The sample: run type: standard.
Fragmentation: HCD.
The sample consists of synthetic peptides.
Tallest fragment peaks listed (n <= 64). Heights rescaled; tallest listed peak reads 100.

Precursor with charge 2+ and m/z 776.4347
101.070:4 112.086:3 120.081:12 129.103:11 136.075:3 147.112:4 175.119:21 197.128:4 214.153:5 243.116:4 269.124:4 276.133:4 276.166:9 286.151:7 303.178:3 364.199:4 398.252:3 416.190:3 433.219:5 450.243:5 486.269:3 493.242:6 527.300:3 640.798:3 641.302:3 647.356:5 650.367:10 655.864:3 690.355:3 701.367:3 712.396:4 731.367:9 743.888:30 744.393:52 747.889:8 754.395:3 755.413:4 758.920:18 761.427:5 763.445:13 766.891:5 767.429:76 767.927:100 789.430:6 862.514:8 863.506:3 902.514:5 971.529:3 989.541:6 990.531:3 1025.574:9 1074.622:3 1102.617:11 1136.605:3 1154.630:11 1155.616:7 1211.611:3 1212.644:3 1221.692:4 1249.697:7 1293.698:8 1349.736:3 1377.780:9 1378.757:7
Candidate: QIREYVLSLFQR, 0.99
Mods: none | Formula: C71H114N20O19 | Calculated mass: 1550.8569 Da | Precursor error: -1.3 ppm | Share of listed intensity explained: 62% | Neutral mass: 1550.855 Da | Order not fixed by the main ion series: none
Annotation: 767.93 is precursor-NH3++, 767.43 is precursor-H2O++, 175.12 is y1, 763.45 is y6, 120.08 is imm(F), 1102.62 is b9, 1154.63 is y9, 650.37 is y5, 1025.57 is y8, 1293.70 is y10-NH3, 862.51 is y7, 286.15 is y2-NH3, 1249.70 is b10, 989.54 is b8, 789.43 is b6, 902.51 is b7, 761.43 is a6, 433.22 is y3-NH3, 214.15 is a2, 647.36 is y10-NH3++, 450.24 is y3, 712.40 is y11++, 1221.69 is a10, 276.13 is internal-FQ, 101.07 is a1, 136.08 is imm(Y), 486.27 is b8-H2O++, 303.18 is y2, 690.36 is b5, 971.53 is b8-H2O, 527.30 is b4, 112.09 is imm(R-NH3), 655.86 is y10++, 398.25 is b3, 1136.61 is y9-H2O